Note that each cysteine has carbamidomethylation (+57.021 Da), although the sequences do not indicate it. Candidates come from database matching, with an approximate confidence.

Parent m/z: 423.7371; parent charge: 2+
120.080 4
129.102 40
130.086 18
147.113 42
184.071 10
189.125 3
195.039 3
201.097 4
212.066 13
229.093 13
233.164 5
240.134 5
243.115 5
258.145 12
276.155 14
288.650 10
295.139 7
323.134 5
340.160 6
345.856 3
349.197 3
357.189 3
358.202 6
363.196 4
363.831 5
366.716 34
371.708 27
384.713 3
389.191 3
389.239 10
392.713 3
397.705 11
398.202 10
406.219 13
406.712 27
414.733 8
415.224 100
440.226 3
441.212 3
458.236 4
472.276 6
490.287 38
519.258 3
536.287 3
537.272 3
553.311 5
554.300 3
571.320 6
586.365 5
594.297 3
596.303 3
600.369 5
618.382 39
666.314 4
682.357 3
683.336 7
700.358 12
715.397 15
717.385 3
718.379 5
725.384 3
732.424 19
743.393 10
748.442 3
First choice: NNKTLEK
Confidence: 0.99
PTMs: none
Elemental formula: C35H63N11O13
Error: -1.2 ppm
Intensity explained: 69%
Bonds covered: 6 of 6
Observed mass: 845.460 Da
Fragment annotation:
129.10: y_1-H2O
130.09: y_1-NH3
147.11: y_1
201.10: a_2
212.07: b_2-NH3
229.09: b_2
258.15: y_2-H2O
276.16: y_2
340.16: b_3-NH3
357.19: b_3
358.20: y_6-NH3²⁺
366.72: y_6²⁺
389.24: y_3
414.73: p-H2O²⁺
415.22: p-NH3²⁺
440.23: b_4-H2O
441.21: b_4-NH3
458.24: b_4
472.28: y_4-H2O
490.29: y_4
553.31: b_5-H2O
571.32: b_5
600.37: y_5-H2O
618.38: y_5
682.36: b_6-H2O
683.34: b_6-NH3
700.36: b_6
715.40: y_6-NH3
732.42: y_6

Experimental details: Fragmented using HCD. The sample consists of synthetic peptides.